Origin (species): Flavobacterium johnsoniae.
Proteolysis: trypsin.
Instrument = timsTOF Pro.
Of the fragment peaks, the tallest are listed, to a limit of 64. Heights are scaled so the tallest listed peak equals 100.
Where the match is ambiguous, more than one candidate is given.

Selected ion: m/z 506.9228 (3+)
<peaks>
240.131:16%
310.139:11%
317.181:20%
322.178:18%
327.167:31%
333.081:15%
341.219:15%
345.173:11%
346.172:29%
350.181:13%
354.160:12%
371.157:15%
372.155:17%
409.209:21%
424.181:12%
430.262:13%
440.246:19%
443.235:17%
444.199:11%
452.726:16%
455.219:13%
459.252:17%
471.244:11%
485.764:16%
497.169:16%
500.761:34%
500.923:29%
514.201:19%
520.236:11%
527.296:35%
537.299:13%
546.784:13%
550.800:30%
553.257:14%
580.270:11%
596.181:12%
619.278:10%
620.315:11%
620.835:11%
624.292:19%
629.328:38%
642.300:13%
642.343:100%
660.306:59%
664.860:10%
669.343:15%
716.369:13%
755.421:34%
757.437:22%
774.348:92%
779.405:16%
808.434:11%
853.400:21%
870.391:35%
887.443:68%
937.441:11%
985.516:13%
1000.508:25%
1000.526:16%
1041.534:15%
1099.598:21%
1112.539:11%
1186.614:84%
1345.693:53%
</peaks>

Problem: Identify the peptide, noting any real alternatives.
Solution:
- SSSASVLLNHDFNK: almost certain

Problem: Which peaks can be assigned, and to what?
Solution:
y5	660.306
y6	774.348
y7	887.443
y8	1000.526
y8(2+)	500.761
y10	1186.614
y11(2+)	629.328
y13(2+)	716.369
y5-H2O	642.300
prec-H2O(3+)	500.923
internal-LLN	341.219
internal-SASV	345.173
internal-NHDF	514.201

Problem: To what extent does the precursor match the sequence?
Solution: Error -0.6 ppm vs. calculated m/z 506.9231.

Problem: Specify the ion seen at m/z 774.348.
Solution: The ion at m/z 774.348 is y6, corresponding to the last 6 residues (NHDFNK), charge 1+.

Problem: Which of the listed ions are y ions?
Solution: y5, y6, y7, y8, y10, y11 and y13.